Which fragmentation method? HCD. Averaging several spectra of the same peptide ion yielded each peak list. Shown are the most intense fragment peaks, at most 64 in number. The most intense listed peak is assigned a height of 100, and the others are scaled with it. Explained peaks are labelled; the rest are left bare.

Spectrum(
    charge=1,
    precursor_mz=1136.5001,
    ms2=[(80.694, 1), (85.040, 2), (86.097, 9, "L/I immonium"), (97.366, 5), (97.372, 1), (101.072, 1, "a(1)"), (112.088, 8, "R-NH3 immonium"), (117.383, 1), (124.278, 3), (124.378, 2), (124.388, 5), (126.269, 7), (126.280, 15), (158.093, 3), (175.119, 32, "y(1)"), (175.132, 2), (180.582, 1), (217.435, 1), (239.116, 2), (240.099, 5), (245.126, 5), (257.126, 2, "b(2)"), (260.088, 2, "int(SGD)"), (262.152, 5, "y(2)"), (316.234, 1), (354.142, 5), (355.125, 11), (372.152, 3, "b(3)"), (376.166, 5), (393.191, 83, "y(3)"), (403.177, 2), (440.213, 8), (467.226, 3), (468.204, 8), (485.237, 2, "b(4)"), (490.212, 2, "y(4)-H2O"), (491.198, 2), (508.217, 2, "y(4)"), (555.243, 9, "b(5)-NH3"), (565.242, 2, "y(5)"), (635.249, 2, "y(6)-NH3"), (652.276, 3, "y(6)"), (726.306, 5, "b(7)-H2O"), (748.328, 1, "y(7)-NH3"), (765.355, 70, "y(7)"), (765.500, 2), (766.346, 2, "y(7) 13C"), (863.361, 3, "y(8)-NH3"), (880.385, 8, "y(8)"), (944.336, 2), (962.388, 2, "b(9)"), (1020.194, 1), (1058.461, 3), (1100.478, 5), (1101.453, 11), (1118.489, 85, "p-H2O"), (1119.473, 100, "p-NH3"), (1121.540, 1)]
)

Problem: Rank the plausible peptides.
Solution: QQDLSGDMSR (99%)

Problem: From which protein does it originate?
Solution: N-acetylneuraminic acid outer membrane channel protein NanC (nanC, P69856), residues 138 to 147.

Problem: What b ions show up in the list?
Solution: b2, b3, b4 and b9.